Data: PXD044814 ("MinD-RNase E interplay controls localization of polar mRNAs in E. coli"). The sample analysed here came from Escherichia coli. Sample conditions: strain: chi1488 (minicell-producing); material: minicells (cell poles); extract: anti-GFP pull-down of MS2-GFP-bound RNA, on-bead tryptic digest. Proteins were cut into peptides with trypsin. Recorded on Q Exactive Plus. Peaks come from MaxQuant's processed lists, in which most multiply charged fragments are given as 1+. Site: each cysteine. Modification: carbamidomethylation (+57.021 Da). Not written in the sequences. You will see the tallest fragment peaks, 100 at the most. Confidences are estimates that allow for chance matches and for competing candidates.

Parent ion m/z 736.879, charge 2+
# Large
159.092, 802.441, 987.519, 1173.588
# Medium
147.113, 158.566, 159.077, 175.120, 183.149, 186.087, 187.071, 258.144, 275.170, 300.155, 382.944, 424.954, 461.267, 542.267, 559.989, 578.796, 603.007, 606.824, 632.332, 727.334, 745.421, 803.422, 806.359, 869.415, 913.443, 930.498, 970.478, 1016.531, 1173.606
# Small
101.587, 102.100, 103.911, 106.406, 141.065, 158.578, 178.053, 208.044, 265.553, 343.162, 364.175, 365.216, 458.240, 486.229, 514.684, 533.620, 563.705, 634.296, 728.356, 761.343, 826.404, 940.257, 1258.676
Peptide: GELWGQGLGNSVQK 99%
Share of listed intensity explained: 59%
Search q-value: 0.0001
Species: Escherichia coli
Measured neutral mass: 1471.743 Da
Fragment ions: 147.113: y1, 159.077: a2, 159.092: imm W, 186.087: internal-GQ, 187.071: b2, 258.144: y2-NH3, 275.170: y2, 300.155: b3, 458.240: a4, 461.267: y4, 486.229: b4, 578.796: y11-NH3^2+, 632.332: y6, 728.356: prec-NH3^2+, 745.421: y7, 802.441: y8, 930.498: y9, 987.519: y10, 1173.606: y11